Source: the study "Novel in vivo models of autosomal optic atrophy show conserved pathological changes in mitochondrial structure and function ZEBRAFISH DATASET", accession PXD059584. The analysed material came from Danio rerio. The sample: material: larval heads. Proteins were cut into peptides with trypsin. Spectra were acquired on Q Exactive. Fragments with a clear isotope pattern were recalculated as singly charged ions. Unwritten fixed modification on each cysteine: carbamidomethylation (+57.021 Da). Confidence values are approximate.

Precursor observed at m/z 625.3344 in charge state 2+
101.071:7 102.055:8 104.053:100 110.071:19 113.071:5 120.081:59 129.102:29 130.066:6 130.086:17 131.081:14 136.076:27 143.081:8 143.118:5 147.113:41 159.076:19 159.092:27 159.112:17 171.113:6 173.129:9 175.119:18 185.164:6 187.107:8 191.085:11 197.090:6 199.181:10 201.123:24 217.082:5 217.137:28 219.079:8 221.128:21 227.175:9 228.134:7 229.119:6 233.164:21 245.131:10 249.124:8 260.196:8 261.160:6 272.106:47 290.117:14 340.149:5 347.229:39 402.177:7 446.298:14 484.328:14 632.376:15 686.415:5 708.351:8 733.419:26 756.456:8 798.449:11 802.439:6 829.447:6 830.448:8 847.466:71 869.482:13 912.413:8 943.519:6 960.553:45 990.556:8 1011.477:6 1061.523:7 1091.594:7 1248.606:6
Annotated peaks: y1+ (147.113), y2+ (260.196), y3+ (347.229), y4+ (446.298), y5+ (632.376), y6+ (733.419), y7+ (847.466), y8+ (960.553), y9+ (1091.594), b2+ (159.076), b3+ (290.117), y1-H2O+ (129.102), y1-NH3+ (130.086), y7-NH3+ (830.448), y8-NH3+ (943.519), b3-H2O+ (272.106), a2+ (131.081), internal VS-CO (159.112), internal SL-CO (173.129), internal VS (187.107), internal SM-CO (191.085), internal SL (201.123), internal ML-CO (217.137), internal SM (219.079), internal LN (228.134), internal ML (245.131), internal NTW (402.177), Imm-M (104.053), Imm-W (159.092)
Peptide call: ASMLNTWVSLK
Conf.: confident, 99%
Formula: C56H92N14O16S | Theoretical neutral mass: 1248.6536 Da | Error: +0.5 ppm | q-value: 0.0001 | Taxon: Danio rerio | Precursor neutral mass: 1248.654 Da | Residues whose order the peaks leave open: A1-S2